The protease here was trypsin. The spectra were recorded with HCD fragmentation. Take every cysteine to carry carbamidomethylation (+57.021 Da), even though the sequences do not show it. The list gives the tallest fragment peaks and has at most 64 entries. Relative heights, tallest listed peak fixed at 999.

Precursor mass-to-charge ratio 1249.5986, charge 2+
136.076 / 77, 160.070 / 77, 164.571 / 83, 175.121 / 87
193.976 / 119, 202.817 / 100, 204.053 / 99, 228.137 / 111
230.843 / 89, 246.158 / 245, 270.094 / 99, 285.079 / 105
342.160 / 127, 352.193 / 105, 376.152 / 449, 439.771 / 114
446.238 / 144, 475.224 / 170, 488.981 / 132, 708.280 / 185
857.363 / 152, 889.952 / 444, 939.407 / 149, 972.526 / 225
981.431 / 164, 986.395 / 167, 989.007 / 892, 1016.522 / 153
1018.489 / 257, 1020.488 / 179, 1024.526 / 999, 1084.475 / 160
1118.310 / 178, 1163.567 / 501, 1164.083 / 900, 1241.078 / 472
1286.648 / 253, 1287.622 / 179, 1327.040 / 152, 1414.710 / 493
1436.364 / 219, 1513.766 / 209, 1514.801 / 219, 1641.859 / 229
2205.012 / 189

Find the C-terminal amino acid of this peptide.
Arginine, i.e. R.

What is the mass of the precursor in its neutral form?
(m/z − 1.00728) × 2 = 2497.183 Da.

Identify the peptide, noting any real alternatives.
GDYDAPTHQVQWQAQEVVAQ[+0.9840]AR (0.98)

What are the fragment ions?
| m/z | ion |
|---|---|
| 175.12 | y1 |
| 246.16 | y2 |
| 446.24 | y4 |
| 972.53 | y9 |
| 1286.65 | y11 |
| 1414.71 | y12 |
| 1513.77 | y13 |
| 1641.86 | y14 |
| 889.95 | y15++ |
| 989.01 | y17++ |
| 1024.53 | y18++ |
| 1163.57 | y20++ |
| 857.36 | b8 |
| 1084.48 | b10 |
| 1241.08 | precursor-NH3++ |
| 228.14 | int(QV) |
| 136.08 | immonium Y |

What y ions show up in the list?
y1, y2, y4, y9, y11, y12, y13, y14, y15, y17, y18 and y20.

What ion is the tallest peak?
It is y18++ at m/z 1024.526: the last 18 residues (APTHQVQWQAQEVVAQAR), charge 2+.